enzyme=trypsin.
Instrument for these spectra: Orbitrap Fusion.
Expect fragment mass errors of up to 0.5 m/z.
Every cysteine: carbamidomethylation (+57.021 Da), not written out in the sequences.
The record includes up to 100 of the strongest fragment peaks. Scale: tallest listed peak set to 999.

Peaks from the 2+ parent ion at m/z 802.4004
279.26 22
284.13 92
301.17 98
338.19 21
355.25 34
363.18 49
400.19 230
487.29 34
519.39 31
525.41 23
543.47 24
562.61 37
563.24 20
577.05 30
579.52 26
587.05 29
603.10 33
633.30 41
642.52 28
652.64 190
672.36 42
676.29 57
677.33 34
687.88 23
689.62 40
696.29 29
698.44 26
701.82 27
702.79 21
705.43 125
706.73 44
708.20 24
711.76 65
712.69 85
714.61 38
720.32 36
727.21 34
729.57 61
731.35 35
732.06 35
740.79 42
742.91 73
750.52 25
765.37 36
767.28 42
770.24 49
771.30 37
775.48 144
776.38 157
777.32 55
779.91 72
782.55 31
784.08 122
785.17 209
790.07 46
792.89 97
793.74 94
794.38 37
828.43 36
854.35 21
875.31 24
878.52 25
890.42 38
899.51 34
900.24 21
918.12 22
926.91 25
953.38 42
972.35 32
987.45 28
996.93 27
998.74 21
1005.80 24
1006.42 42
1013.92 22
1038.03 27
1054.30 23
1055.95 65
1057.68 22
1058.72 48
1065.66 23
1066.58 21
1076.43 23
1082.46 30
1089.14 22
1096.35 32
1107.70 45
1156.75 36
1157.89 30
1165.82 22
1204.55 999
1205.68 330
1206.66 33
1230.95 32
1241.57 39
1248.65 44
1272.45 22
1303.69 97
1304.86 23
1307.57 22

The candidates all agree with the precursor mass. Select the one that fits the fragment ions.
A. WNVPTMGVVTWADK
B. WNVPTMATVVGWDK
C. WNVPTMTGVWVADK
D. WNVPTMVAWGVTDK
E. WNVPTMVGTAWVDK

D fits best.

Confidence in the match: confident
Assigned peaks: 363.18 (y3+) | 519.39 (y5+) | 705.43 (y6+) | 776.38 (y7+) | 1006.42 (y9+) | 1204.55 (y11+) | 1303.69 (y12+) | 652.64 (y12++) | 301.17 (b2+) | 400.19 (b3+) | 828.43 (b7+) | 899.51 (b8+) | 1241.57 (b11+) | 284.13 (b2-NH3+) | 777.32 (y7+ isotope) | 1205.68 (y11+ isotope) | 1304.86 (y12+ isotope)